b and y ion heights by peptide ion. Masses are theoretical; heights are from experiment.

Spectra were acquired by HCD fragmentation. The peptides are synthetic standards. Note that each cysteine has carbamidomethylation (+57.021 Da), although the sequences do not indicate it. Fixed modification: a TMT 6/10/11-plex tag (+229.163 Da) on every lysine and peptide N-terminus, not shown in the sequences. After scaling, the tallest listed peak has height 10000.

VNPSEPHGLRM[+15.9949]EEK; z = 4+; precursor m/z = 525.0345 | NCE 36
mz:329.239; i:1613; assignment:b1
mz:376.276; i:968; assignment:y1
mz:415.559; i:1827; assignment:y8^3
mz:439.581; i:107; assignment:b10^3
mz:443.282; i:10000; assignment:b2
mz:447.910; i:2258; assignment:y9^3
mz:495.764; i:323; assignment:b7^2
mz:505.318; i:538; assignment:y2
mz:524.275; i:215; assignment:b8^2
mz:525.794; i:1183; assignment:y6^2
mz:540.334; i:215; assignment:b3
mz:552.286; i:215; assignment:y12^3
mz:554.305; i:3765; assignment:y7^2
mz:580.817; i:107; assignment:b9^2
mz:622.835; i:2258; assignment:y8^2
mz:627.366; i:2473; assignment:b4
mz:634.361; i:430; assignment:y3
mz:671.361; i:5054; assignment:y9^2
mz:735.882; i:753; assignment:y10^2
mz:756.409; i:6880; assignment:b5
mz:779.398; i:215; assignment:y11^2
mz:827.925; i:107; assignment:y12^2
mz:853.462; i:215; assignment:b6

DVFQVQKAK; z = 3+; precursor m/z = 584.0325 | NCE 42
mz:345.197; i:10000; assignment:b1
mz:376.276; i:4099; assignment:y1
mz:402.789; i:800; assignment:y3^2
mz:444.266; i:5498; assignment:b2
mz:447.313; i:4700; assignment:y2
mz:466.818; i:1300; assignment:y4^2
mz:516.352; i:1500; assignment:y5^2
mz:580.382; i:1200; assignment:y6^2
mz:591.334; i:4099; assignment:b3
mz:652.392; i:1500; assignment:b7^2
mz:653.916; i:1600; assignment:y7^2
mz:687.911; i:500; assignment:b8^2
mz:703.450; i:2100; assignment:y8^2
mz:719.393; i:5698; assignment:b4
mz:804.571; i:1100; assignment:y3
mz:818.461; i:2300; assignment:b5
mz:932.629; i:1100; assignment:y4
mz:946.520; i:1300; assignment:b6
mz:1031.698; i:800; assignment:y5
mz:1159.756; i:400; assignment:y6
mz:1306.825; i:200; assignment:y7

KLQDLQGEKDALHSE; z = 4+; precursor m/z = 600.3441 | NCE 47
mz:148.060; i:1000; assignment:y1
mz:235.092; i:800; assignment:y2
mz:294.218; i:1200; assignment:b1^2
mz:350.760; i:900; assignment:b2^2
mz:372.151; i:800; assignment:y3
mz:414.789; i:1100; assignment:b3^2
mz:472.302; i:10000; assignment:b4^2
mz:528.845; i:1000; assignment:b5^2
mz:576.692; i:300; assignment:b9^3
mz:587.428; i:700; assignment:b1
mz:592.874; i:1000; assignment:b6^2
mz:615.035; i:3401; assignment:b10^3
mz:621.385; i:400; assignment:b7^2
mz:638.714; i:400; assignment:b11^3
mz:676.408; i:100; assignment:b12^3
mz:685.906; i:400; assignment:b8^2
mz:700.512; i:200; assignment:b2
mz:828.571; i:200; assignment:b3
mz:922.048; i:300; assignment:b10^2
mz:943.598; i:800; assignment:b4
mz:1184.740; i:100; assignment:b6

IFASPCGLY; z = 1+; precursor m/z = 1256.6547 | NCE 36
mz:182.081; i:100; assignment:y1
mz:295.165; i:100; assignment:y2
mz:343.254; i:8198; assignment:b1
mz:490.323; i:10000; assignment:b2
mz:512.217; i:200; assignment:y4
mz:561.360; i:8901; assignment:b3
mz:609.270; i:1000; assignment:y5
mz:648.392; i:5098; assignment:b4
mz:696.302; i:100; assignment:y6
mz:905.475; i:600; assignment:b6
mz:962.497; i:700; assignment:b7
mz:1075.581; i:200; assignment:b8

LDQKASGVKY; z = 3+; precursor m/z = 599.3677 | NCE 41
mz:182.081; i:500; assignment:y1
mz:343.254; i:2400; assignment:b1
mz:458.281; i:10000; assignment:b2
mz:472.302; i:1500; assignment:b4^2
mz:507.821; i:900; assignment:b5^2
mz:539.339; i:4299; assignment:y2
mz:551.337; i:1000; assignment:b6^2
mz:579.848; i:3701; assignment:b7^2
mz:586.340; i:1700; assignment:b3
mz:605.882; i:800; assignment:y7^2
mz:629.382; i:1801; assignment:b8^2
mz:638.407; i:1500; assignment:y3
mz:669.911; i:4500; assignment:y8^2
mz:695.429; i:2700; assignment:y4
mz:727.424; i:2000; assignment:y9^2
mz:782.461; i:4399; assignment:y5
mz:853.498; i:3501; assignment:y6
mz:1014.635; i:400; assignment:b5
mz:1101.667; i:1200; assignment:b6
mz:1158.688; i:700; assignment:b7
mz:1257.757; i:400; assignment:b8

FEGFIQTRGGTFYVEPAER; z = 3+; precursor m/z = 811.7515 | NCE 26
mz:175.119; i:5898; assignment:y1
mz:304.162; i:400; assignment:y2
mz:375.199; i:200; assignment:y3
mz:377.239; i:1300; assignment:b1
mz:472.251; i:10000; assignment:y4
mz:506.281; i:1600; assignment:b2
mz:563.303; i:1100; assignment:b3
mz:601.294; i:1300; assignment:y5
mz:604.835; i:1100; assignment:b8^2
mz:633.346; i:200; assignment:b9^2
mz:661.856; i:100; assignment:b10^2
mz:691.347; i:200; assignment:y12^2
mz:700.362; i:1500; assignment:y6
mz:710.371; i:3601; assignment:b4
mz:712.380; i:800; assignment:b11^2
mz:741.870; i:300; assignment:y13^2
mz:785.914; i:2200; assignment:b12^2
mz:805.900; i:200; assignment:y14^2
mz:823.455; i:2700; assignment:b5
mz:862.442; i:400; assignment:y15^2
mz:863.426; i:1801; assignment:y7
mz:867.446; i:4600; assignment:b13^2
mz:916.980; i:3101; assignment:b14^2
mz:935.976; i:300; assignment:y16^2
mz:951.514; i:1400; assignment:b6
mz:964.487; i:2700; assignment:y17^2
mz:981.502; i:9102; assignment:b15^2
mz:1010.494; i:1200; assignment:y8
mz:1029.008; i:1801; assignment:y18^2
mz:1030.028; i:900; assignment:b16^2
mz:1052.561; i:500; assignment:b7
mz:1065.547; i:1000; assignment:b17^2
mz:1111.542; i:500; assignment:y9
mz:1130.068; i:2900; assignment:b18^2
mz:1168.563; i:700; assignment:y10
mz:1225.585; i:2600; assignment:y11
mz:1733.885; i:100; assignment:b13